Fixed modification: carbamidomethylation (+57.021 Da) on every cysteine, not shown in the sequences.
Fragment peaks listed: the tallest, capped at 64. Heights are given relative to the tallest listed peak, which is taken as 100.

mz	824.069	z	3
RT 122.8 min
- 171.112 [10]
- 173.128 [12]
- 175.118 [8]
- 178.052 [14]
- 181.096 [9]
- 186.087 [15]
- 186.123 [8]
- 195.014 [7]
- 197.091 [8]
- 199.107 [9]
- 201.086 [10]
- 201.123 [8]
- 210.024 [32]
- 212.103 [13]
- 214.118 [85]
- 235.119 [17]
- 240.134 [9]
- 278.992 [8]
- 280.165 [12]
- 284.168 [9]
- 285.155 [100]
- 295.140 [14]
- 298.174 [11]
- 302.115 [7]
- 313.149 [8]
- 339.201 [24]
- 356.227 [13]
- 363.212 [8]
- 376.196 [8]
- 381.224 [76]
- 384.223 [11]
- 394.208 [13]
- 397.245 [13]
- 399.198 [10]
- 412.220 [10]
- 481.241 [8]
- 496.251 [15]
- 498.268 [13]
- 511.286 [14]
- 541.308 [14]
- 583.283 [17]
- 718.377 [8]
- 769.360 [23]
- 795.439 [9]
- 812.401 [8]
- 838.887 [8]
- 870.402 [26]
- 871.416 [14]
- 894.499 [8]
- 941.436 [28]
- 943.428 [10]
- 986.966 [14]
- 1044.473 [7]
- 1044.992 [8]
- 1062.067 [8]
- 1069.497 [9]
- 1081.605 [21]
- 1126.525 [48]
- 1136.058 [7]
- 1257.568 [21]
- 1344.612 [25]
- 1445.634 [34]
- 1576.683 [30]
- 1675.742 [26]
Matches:
  VNAVNPTVVMTSMGQATWSDPHK (prob. 99%)
Modified residues: none
Formula: C106H168N30O34S2
Share of listed intensity explained: 76%
Backbone bonds with an ion: 18 of 22
From protein: L-xylulose reductase (DCXR, Q7Z4W1)
Protein positions: 174-196
Taxon: Homo sapiens
Neutral mass: 2469.185 Da
Interpreted peaks: y2 +HK (284.168) | y3 +P (381.224) | y4 +D (496.251) | y5 +S (583.283) | y6 +W (769.360) | y7 +T (870.402) | y8 +A (941.436) | y9 +Q (1069.497) | y10 +G (1126.525) | y11 +M (1257.568) | y12 +S (1344.612) | y13 +T (1445.634) | y14 +M (1576.683) | y15 +V (1675.742) | y18++ +PTV (986.966) | b2 +VN (214.118) | b3 +A (285.155) | b4 +V (384.223) | b5 +N (498.268) | b8 +PTV (795.439) | b9 +V (894.499) | y3-H2O (363.212) | b2-NH3 (197.091) | b5-NH3 (481.241) | a2 (186.123) | a4 (356.227) | internal AV (171.112) | internal TV-CO (173.128) | internal PT-H2O (181.096) | internal NA (186.087) | internal PT (199.107) | internal TV (201.123) | internal NP (212.103) | internal PH (235.119) | internal PTV-H2O (280.165) | internal NPT-H2O (295.140) | internal PTV (298.174) | internal NPT (313.149) | internal PTVV (397.245) | internal NAVN (399.198) | internal VNPT (412.220)

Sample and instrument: The study's record names Homo sapiens and Mus musculus. The digest was prepared with trypsin. The experiment used Q Exactive as its mass spectrometer.